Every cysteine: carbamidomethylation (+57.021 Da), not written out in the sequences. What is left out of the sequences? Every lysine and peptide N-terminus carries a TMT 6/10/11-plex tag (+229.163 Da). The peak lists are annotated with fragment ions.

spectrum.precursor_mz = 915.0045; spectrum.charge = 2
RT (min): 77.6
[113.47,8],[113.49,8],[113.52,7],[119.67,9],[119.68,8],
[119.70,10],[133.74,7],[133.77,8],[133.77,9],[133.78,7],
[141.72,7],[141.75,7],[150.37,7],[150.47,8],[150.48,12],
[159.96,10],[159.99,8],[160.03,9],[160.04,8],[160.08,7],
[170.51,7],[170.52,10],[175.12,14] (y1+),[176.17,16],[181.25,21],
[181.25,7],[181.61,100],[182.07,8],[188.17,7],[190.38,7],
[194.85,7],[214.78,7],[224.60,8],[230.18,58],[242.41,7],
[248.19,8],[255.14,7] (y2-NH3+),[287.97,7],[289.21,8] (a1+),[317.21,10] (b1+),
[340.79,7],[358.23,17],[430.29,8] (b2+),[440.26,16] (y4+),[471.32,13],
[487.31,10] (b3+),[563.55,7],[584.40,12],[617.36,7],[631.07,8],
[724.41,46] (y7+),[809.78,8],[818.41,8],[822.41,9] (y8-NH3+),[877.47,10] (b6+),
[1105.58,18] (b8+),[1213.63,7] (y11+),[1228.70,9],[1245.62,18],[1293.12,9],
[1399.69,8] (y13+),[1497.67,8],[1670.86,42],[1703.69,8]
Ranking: {"SLGQ(deam)FNLDGINPAPR": "medium, 70%", "SLGQFN(deam)LDGINPAPR": "very low, 20%", "SLGQFNLDGINPAPR as its M+1 isotope": "very low, 10%"}
Observed mass: 1827.994 Da

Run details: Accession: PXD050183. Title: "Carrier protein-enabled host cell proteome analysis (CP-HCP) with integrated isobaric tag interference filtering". Organism: Escherichia coli. Conditions of this sample: strain: DH5-alpha; material: cell lysate digest; medium: LB broth. Digestion enzyme: trypsin. Spectra from Orbitrap Fusion, fragmentation method HCD.